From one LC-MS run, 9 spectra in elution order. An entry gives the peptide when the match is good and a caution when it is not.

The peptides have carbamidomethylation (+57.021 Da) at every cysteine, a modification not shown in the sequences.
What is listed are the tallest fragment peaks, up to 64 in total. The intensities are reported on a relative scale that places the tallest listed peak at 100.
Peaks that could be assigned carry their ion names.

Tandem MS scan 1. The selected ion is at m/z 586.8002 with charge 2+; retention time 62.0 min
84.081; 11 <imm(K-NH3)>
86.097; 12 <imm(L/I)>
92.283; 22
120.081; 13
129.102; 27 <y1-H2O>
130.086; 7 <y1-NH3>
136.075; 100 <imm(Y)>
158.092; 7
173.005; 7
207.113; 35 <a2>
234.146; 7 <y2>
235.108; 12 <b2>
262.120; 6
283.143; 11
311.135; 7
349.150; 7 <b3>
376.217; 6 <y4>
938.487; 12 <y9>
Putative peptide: YANATYIAASK
Certainty: fairly confident
Other contenders: none in contention
PTMs: none; Chemical formula: C53H81N13O17; Backbone bonds with an ion: 4 of 10; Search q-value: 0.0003; Observed mass: 1171.586 Da

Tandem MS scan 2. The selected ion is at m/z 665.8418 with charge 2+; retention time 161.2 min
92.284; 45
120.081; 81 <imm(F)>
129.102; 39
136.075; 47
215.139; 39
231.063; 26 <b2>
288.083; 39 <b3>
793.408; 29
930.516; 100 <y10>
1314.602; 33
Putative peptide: DDGIGGLFAGVGPR
Certainty: tentative
Other contenders: none in contention
Observed mass: 1329.669 Da

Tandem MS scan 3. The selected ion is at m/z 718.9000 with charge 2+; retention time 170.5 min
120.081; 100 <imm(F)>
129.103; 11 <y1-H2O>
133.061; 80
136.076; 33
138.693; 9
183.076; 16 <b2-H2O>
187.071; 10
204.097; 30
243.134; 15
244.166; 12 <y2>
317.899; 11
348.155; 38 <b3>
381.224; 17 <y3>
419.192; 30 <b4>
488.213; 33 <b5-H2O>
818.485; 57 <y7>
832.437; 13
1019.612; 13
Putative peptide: [Acetyl]-SAFASLPQVLHPK
Certainty: fairly confident
Other contenders: none in contention
PTMs: acetylation on the N-terminus; Chemical formula: C67H105N17O18; Backbone bonds with an ion: 5 of 12; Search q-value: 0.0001; Observed mass: 1435.785 Da

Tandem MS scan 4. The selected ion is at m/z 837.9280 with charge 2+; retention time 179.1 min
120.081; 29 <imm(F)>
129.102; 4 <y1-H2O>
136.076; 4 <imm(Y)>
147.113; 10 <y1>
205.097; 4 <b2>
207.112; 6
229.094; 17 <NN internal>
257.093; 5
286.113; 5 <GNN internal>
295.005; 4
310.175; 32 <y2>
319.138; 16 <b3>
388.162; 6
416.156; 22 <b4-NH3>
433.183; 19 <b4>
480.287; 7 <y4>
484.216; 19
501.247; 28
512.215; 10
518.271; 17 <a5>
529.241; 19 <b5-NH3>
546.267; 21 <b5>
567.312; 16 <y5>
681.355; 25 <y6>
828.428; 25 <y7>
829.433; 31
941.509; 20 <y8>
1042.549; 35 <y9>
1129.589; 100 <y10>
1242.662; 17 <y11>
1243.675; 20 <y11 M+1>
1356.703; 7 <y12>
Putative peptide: FGNNLSTLFNSGIYK
Certainty: confident
Other contenders: none in contention
PTMs: none; Chemical formula: C77H115N19O23; Backbone bonds with an ion: 12 of 14; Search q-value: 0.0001; Observed mass: 1673.841 Da

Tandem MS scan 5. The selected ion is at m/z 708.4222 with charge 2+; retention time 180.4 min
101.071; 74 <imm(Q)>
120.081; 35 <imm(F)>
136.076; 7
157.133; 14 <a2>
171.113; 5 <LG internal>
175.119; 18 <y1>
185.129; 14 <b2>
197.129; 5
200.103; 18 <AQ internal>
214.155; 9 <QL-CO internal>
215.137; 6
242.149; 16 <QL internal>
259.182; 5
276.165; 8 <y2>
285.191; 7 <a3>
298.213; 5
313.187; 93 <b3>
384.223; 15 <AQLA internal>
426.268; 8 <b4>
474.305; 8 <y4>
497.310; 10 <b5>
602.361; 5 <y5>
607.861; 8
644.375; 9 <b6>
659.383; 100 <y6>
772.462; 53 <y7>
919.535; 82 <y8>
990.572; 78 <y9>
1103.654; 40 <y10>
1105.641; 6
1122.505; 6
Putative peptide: IAQLAFLGQVVTR
Certainty: confident
Other contenders: none in contention
PTMs: none; Chemical formula: C65H110N18O17; Backbone bonds with an ion: 10 of 12; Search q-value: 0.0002; Observed mass: 1414.830 Da

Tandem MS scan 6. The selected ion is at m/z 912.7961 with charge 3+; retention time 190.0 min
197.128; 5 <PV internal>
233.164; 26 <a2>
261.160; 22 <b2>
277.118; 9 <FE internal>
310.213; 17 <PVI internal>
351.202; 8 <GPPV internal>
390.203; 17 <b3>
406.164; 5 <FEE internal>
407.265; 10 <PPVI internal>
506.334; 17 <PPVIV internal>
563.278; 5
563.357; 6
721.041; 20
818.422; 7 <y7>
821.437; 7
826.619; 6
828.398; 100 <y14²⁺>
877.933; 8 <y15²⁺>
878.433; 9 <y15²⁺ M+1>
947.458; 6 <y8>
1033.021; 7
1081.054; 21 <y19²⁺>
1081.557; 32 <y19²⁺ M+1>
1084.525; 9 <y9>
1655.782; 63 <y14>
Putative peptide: IFEEGPPVIVPPETFHEMELAAQR
Certainty: fairly confident
Other contenders: none in contention
PTMs: none; Chemical formula: C125H190N30O37S; Backbone bonds with an ion: 8 of 23; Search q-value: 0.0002; Observed mass: 2735.366 Da

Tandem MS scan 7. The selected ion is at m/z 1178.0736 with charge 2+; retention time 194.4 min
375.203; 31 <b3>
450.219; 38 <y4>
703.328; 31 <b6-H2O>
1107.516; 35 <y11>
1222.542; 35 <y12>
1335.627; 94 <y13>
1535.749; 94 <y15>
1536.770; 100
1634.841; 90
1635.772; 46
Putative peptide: LFNCSVVSIIDGGDSDILSSKE
Certainty: fairly confident
Other contenders: none in contention
PTMs: only the fixed ones; Chemical formula: C100H163N25O38S; Backbone bonds with an ion: 6 of 21; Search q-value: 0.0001; Observed mass: 2354.133 Da

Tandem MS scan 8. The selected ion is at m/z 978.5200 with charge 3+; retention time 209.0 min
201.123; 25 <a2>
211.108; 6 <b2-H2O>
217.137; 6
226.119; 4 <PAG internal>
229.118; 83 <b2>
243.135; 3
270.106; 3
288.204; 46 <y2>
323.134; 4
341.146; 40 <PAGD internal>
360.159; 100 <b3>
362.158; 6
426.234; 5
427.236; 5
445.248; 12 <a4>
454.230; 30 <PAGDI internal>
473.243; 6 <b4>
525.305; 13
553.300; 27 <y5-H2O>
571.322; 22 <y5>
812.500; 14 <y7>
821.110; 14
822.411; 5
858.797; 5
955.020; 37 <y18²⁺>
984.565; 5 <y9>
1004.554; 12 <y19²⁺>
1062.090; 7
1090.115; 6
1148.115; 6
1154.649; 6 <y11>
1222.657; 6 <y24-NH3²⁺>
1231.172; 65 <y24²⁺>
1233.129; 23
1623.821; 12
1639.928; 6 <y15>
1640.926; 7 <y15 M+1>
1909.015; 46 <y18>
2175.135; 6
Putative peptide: EVMIPAGDIVPGDVCLLGLGDKIPADLR
Certainty: fairly confident
Other contenders: none in contention
PTMs: only the fixed ones; Chemical formula: C129H217N33O40S2; Backbone bonds with an ion: 11 of 27; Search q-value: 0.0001; Observed mass: 2932.538 Da

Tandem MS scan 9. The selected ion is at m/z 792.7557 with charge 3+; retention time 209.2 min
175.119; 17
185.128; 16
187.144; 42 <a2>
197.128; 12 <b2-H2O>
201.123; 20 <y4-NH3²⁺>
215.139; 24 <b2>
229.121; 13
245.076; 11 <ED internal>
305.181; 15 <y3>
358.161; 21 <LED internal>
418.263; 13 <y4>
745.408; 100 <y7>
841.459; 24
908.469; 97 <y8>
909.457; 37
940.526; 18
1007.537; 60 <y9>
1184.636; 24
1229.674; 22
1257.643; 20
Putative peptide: TLTAVQDAVLEDIVYPTEITGK
Certainty: fairly confident
Other contenders: none in contention
PTMs: none; Chemical formula: C106H174N24O37; Backbone bonds with an ion: 6 of 21; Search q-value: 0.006; Observed mass: 2375.245 Da

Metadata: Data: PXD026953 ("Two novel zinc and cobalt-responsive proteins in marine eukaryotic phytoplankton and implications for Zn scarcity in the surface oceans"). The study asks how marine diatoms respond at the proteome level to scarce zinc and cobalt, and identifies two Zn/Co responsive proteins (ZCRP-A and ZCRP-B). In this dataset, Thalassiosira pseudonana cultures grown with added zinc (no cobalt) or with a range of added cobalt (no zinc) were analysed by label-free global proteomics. The peptides result from digestion with trypsin. Mass spectrometer used: Q Exactive.